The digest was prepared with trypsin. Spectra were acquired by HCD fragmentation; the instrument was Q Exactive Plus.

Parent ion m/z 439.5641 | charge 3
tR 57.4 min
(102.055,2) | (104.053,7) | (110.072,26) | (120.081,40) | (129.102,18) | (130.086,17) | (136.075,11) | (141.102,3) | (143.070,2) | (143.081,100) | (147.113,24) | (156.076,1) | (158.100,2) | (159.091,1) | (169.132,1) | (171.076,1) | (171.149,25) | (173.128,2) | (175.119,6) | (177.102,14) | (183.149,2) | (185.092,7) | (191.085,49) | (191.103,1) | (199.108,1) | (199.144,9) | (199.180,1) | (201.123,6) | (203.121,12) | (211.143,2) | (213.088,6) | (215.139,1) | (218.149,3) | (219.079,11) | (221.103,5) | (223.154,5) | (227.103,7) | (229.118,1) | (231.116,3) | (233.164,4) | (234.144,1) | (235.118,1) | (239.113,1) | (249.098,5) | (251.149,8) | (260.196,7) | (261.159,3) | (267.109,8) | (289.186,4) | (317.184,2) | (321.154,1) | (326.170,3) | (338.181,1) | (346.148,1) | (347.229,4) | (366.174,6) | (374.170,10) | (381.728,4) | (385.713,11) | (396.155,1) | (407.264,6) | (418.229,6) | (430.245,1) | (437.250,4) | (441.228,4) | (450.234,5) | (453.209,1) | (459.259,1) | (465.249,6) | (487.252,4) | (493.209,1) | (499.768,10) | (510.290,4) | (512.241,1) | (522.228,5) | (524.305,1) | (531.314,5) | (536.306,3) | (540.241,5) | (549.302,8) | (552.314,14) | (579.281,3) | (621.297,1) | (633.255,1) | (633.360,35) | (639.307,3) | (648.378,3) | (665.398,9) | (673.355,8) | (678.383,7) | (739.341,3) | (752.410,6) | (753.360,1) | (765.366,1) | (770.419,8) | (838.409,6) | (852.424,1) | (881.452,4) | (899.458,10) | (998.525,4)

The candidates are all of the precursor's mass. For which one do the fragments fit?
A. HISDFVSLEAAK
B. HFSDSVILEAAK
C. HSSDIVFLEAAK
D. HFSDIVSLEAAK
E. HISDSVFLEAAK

Result: E, HISDSVFLEAAK. Count of matched b and y ions: 10 for A, 8 for B, 10 for C, 8 for D and 13 for E.

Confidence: good, 90%
Matched peaks:
  147.113 y1
  218.149 y2
  289.186 y3
  418.229 y4
  531.314 y5
  678.383 y6
  251.149 b2
  338.181 b3
  453.209 b4
  540.241 b5
  639.307 b6
  899.458 b8
  450.234 b8^2
  129.102 y1-18
  130.086 y1-17
  201.123 y2-17
  522.228 b5-18
  621.297 b6-18
  881.452 b8-18
  441.228 b8-18^2
  223.154 a2
  102.055 immonium E
  110.072 immonium H
  120.081 immonium F